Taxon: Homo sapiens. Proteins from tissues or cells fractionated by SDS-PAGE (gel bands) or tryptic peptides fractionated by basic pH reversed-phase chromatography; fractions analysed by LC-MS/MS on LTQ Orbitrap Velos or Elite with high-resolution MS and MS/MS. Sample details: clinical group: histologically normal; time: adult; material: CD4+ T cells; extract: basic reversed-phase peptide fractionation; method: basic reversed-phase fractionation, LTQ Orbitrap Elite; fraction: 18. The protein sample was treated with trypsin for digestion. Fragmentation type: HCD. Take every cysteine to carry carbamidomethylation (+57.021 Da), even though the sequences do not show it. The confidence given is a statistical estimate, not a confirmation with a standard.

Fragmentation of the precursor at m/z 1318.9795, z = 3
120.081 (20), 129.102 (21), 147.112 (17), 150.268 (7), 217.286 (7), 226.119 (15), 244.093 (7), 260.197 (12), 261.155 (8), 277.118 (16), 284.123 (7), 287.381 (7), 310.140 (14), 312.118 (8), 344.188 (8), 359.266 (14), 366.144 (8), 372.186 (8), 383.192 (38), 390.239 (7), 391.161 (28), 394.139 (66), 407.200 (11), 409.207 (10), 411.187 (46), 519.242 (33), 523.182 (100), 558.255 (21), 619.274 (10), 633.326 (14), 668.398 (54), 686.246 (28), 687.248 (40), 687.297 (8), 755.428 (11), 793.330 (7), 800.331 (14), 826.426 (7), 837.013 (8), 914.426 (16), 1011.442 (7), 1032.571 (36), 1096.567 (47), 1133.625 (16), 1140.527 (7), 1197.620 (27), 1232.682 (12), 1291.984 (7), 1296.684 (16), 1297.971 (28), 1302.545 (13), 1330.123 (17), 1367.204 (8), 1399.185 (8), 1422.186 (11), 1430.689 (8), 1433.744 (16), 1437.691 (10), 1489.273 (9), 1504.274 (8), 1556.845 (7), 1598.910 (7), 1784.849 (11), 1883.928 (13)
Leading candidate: QEAVFENLDKPGETQVISYEMLHVTPPM[Oxidation]SPPDVLK, 0.90
PTMs: oxidation on M28
Molecular formula: C176H276N42O57S2
Monoisotopic mass: 3953.9431 Da
Cleavages seen: 9 of 34
From protein: Sulfide:quinone oxidoreductase, mitochondrial (SQOR, Q9Y6N5)
Position in protein: 271-305
Residues whose order the peaks leave open: Q1-L22, P26-M28, P30-D32
Fragment assignments:
* 120.081 = imm(F)
* 129.102 = y1-H2O+
* 147.112 = y1+
* 260.197 = y2+
* 284.123 = int. PGE
* 310.140 = int. PPD
* 312.118 = b3-NH3+
* 359.266 = y3+
* 391.161 = int. FEN
* 409.207 = int. PPDV
* 411.187 = b4-NH3+
* 558.255 = b5-NH3+
* 668.398 = y6+
* 687.297 = b6-NH3+
* 755.428 = y7+
* 914.426 = b8-NH3+
* 1032.571 = y10-CH4SO+
* 1096.567 = y10+
* 1133.625 = y11-CH4SO+
* 1197.620 = y11+
* 1232.682 = y12-CH4SO+
* 1296.684 = y12+
* 1433.744 = y13+